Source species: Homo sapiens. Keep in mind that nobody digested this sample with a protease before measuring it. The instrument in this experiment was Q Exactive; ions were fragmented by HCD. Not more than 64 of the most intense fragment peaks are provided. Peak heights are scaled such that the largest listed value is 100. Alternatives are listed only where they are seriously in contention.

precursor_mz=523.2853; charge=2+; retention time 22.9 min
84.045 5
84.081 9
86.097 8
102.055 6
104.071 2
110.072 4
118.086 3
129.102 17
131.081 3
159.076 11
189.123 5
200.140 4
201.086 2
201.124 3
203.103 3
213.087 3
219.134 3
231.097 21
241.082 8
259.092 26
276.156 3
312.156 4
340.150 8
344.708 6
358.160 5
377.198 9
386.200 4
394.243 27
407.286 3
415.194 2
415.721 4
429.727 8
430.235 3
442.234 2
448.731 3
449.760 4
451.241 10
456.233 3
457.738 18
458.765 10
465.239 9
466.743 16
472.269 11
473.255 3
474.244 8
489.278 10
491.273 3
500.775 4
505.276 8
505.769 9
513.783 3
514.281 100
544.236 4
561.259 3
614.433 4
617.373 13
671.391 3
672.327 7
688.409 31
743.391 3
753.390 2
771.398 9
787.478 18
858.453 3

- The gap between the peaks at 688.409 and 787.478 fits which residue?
  The residue matching the gap of 99.069 is valine (V), residue mass 99.068.

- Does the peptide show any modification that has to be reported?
  The answer is no.

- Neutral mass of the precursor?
  1044.556 Da, obtained as 2 × (m/z − 1.00728).

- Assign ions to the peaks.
  219.134 = y(2), 489.278 = y(4), 617.373 = y(5), 688.409 = y(6), 344.708 = y(6)++, 787.478 = y(7), 394.243 = y(7)++, 458.765 = y(8)++, 259.092 = b(2), 358.160 = b(3), 457.738 = b(8)++, 201.124 = y(2)-H2O, 449.760 = y(8)-H2O++, 241.082 = b(2)-H2O, 340.150 = b(3)-H2O, 448.731 = b(8)-H2O++, 102.055 = a(1), 231.097 = a(2), 514.281 = precursor-H2O++, 200.140 = int. AK, 84.045 = imm E-H2O, 84.081 = imm K-NH3, 86.097 = imm L/I

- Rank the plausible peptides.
  EEVAKRNSL, probability 99%
Looks chimeric with: REEEKVSAV, 2+, precursor 523.78. Ions: 118.086 = y(1), 189.123 = y(2), 276.156 = y(3), 415.194 = b(3), 544.236 = b(4), 672.327 = b(5), 771.398 = b(6)